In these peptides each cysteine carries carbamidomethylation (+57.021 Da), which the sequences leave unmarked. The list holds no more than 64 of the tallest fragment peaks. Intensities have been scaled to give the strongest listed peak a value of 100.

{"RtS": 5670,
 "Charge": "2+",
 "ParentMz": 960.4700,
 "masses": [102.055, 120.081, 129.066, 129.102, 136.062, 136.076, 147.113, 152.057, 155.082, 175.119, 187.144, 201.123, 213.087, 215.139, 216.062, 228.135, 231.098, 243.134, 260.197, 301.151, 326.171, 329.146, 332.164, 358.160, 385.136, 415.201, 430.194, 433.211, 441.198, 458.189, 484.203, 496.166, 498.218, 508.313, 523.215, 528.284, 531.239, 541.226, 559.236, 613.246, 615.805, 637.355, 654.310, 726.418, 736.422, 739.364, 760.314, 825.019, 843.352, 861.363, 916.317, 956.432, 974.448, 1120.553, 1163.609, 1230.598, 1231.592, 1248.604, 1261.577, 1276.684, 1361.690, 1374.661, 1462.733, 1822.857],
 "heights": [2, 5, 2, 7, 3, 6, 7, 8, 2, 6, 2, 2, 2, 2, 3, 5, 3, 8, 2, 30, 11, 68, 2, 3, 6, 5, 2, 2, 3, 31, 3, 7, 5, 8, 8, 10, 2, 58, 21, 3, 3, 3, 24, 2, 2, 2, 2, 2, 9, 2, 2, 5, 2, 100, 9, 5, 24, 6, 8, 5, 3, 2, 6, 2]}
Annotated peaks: 147.113 is y1 +K; 260.197 is y2 +I; 508.313 is y4 +FT; 637.355 is y5 +E; 736.422 is y6 +V; 1120.553 is y10; 1248.604 is y11 +Q; 1361.690 is y12 +L; 1462.733 is y13 +T; 216.062 is b2 +[+43.0058]-GD; 329.146 is b3 +L; 458.189 is b4 +E; 559.236 is b5 +T; 129.102 is y1-18; 1230.598 is y11-18; 1231.592 is y11-17; 615.805 is y11-18^2; 541.226 is b5-18; 654.310 is b6-18; 301.151 is a3; 430.194 is a4; 531.239 is a5; 155.082 is int. PG; 187.144 is int. TL-28; 213.087 is int. ET-18; 215.139 is int. TL; 231.098 is int. ET; 243.134 is int. LE; 358.160 is int. DLE; 385.136 is int. PGDD; 484.203 is int. PGDDV; 613.246 is int. PGDDVE; 102.055 is imm E; 120.081 is imm F
Shortlist:
* [+43.0058]-GDLETLQPGDDVEFTIK (99%)
Molecular formula: C83H130N20O32
Calculated mass: 1918.9160 Da
Intensity explained: 77%
Protein match: Cold shock domain-containing protein E1 (CSDE1, O75534)
Protein positions: 218-234
Protein's organism: Homo sapiens
Precursor neutral mass: 1918.925 Da
Residues whose order the peaks leave open: G1-D2, P8-D11, F14-T15

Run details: Origin (species): Homo sapiens. Sample details: method: Q Exactive. The peptides result from digestion with trypsin. These are HCD spectra.